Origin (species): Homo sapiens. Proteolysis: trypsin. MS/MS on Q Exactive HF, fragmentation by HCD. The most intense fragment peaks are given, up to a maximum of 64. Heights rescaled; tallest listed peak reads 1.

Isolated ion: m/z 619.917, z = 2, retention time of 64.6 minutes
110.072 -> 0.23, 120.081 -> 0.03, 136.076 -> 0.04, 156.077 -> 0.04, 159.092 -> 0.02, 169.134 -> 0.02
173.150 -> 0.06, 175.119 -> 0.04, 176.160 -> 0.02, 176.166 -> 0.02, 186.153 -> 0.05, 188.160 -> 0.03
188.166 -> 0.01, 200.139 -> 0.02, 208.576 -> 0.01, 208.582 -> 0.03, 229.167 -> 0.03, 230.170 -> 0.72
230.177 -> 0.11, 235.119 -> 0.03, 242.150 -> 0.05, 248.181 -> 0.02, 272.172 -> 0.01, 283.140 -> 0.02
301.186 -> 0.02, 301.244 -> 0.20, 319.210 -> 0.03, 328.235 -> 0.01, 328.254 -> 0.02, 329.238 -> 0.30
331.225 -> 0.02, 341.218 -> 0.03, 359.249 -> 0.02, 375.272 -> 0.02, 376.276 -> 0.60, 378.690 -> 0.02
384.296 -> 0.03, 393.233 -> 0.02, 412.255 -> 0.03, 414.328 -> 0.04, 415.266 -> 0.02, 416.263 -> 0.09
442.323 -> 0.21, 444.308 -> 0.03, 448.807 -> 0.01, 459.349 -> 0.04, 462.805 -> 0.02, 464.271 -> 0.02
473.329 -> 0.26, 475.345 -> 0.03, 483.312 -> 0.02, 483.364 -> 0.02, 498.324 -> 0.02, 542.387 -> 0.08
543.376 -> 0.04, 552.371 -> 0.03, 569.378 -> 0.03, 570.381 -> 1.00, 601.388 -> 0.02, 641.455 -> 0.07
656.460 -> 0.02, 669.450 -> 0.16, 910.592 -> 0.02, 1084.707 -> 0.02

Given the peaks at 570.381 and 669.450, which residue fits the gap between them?
The gap comes to 99.069. The residue that fits is valine (V), residue mass 99.068.

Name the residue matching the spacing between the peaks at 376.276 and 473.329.
The spacing of 97.053 matches proline (P), whose residue mass is 97.053.

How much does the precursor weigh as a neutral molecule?
Computed: 1237.819 Da. Method: (m/z − 1.00728) × 2.

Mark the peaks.
376.276 y1+ +K[TMT6plex] | 473.329 y2+ +P | 910.592 y6+ | 329.238 b1+ +[TMT6plex]-V | 442.323 b2+ +I | 570.381 b3+ +Q | 669.450 b4+ +V | 359.249 y1-NH3+ | 552.371 b3-H2O+ | 301.244 a1+ | 414.328 a2+ | 542.387 a3+ | 641.455 a4+ | 242.150 int. IQ | 341.218 int. IQV | 230.170 whole tag

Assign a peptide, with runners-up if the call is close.
[TMT6plex]-VIQVPPK[TMT6plex] (secure)

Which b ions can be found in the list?
b1, b2, b3 and b4.

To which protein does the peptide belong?
Methanethiol oxidase (SELENBP1, Q13228), residues 290 to 296.

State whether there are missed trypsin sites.
No, none.

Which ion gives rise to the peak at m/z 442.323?
The ion b2+ gives the peak at m/z 442.323; it corresponds to the first 2 residues (VI), charge 1+.